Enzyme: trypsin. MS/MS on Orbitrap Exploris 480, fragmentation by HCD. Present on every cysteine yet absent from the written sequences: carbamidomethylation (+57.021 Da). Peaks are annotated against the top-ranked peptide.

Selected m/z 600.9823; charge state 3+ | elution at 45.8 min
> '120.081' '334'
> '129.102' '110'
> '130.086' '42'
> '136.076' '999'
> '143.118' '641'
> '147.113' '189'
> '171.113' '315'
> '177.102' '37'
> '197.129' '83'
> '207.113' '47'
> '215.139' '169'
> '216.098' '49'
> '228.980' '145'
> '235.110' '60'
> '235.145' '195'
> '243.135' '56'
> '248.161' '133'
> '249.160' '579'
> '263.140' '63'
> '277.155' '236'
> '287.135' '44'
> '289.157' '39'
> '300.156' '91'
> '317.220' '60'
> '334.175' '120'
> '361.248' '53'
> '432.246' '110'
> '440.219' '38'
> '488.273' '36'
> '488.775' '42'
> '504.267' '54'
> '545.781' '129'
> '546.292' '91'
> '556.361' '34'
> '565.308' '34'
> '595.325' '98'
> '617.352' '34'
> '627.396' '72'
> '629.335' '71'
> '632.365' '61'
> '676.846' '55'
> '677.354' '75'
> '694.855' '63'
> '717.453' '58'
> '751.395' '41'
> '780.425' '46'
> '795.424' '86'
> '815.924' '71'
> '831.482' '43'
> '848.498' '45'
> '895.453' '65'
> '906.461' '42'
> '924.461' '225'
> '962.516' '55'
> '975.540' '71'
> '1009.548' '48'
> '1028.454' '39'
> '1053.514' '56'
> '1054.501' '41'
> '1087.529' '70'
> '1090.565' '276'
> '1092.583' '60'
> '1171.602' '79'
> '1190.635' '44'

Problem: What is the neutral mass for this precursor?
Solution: Using (m/z − 1.00728) × 3, the mass is 1799.925 Da.

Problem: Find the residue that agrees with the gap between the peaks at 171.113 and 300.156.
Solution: Delta = 129.043; match: glutamate (E) (residue mass 129.043).

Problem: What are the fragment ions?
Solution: y1-H2O at 129.10; y1-NH3 at 130.09; a2 at 143.12; y1 at 147.11; b2 at 171.11; y2 at 248.16; b3 at 300.16; y3 at 361.25; y12^2 at 629.34; y13^2 at 694.86; y7 at 717.45; y14^2 at 751.40; y15^2 at 815.92; y8 at 848.50

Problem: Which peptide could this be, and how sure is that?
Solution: AVELMASHNMGSVIITK
Chance of being right: 0.99

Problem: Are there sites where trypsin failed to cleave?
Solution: Missed cleavages: none.

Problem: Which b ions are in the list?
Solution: b2 and b3.